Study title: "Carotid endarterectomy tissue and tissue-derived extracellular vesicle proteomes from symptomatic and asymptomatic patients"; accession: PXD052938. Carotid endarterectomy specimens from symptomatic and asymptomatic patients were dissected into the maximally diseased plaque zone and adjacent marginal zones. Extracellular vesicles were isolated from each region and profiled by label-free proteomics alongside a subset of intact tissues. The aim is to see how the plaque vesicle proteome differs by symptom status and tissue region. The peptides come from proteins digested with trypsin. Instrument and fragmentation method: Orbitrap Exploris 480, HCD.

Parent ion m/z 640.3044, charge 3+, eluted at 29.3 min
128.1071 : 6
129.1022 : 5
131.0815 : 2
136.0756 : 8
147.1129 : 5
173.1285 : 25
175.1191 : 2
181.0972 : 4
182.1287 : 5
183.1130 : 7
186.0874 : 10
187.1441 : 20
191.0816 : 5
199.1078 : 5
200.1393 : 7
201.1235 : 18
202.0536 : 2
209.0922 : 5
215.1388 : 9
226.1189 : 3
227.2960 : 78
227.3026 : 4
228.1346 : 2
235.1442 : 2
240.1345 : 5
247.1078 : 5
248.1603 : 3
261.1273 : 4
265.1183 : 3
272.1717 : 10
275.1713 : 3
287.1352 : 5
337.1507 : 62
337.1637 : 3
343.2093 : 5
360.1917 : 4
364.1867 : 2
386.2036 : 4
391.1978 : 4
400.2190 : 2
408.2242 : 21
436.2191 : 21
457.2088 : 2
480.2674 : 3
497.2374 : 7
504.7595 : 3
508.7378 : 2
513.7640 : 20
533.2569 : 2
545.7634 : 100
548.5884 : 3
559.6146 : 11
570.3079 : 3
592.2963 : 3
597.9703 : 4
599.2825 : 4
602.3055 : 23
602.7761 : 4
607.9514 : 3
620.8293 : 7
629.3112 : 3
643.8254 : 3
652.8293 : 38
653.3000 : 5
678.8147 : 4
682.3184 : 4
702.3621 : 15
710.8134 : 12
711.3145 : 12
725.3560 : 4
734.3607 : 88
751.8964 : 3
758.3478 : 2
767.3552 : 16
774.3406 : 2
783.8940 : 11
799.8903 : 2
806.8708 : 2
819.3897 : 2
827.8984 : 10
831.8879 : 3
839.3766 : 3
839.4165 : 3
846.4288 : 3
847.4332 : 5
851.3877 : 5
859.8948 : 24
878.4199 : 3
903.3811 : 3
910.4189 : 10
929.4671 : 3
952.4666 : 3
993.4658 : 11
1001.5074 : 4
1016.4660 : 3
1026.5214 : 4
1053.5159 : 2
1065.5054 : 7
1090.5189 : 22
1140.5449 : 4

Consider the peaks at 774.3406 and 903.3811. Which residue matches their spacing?
The interval measures 129.0405 and matches glutamate (E), residue mass 129.0426.

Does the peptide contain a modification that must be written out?
Yes, the following: oxidation on M12 and oxidation on M13.

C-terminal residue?
Arginine (R)

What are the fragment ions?
  175.1191 y1 +R
  272.1717 y2 +P
  343.2093 y3 +A
  480.2674 y4 +H
  774.3406 y6 +M[Oxidation]M[Oxidation]
  903.3811 y7 +E
  1016.4660 y8 +L
  508.7378 y8²⁺
  602.7761 y10²⁺ +ST
  653.3000 y11²⁺ +T
  710.8134 y12²⁺ +D
  767.3552 y13²⁺ +L
  859.8948 y15²⁺ +GQ
  910.4189 y16²⁺ +T
  201.1235 b2 +VT
  386.2036 b4 +GQ
  952.4666 y8-CH4SO
  1053.5159 y9-CH4SO
  1140.5449 y10-CH4SO
  678.8147 y12-CH4SO²⁺
  758.3478 y13-H2O²⁺
  827.8984 y15-CH4SO²⁺
  851.3877 y15-NH3²⁺
  878.4199 y16-CH4SO²⁺
  183.1130 b2-H2O
  240.1345 b3-H2O
  173.1285 a2
  711.3145 y12²⁺ iso1

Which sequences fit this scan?
VTGQLDTSTLEM[Oxidation]M[Oxidation]HAPR
Chance of being right: 99%

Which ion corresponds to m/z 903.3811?
m/z 903.3811 is identified as y7, representing the last 7 residues (EMMHAPR), charge 1+.

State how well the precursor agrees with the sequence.
The calculated value is m/z 640.3048, and the resulting error is -0.6 ppm.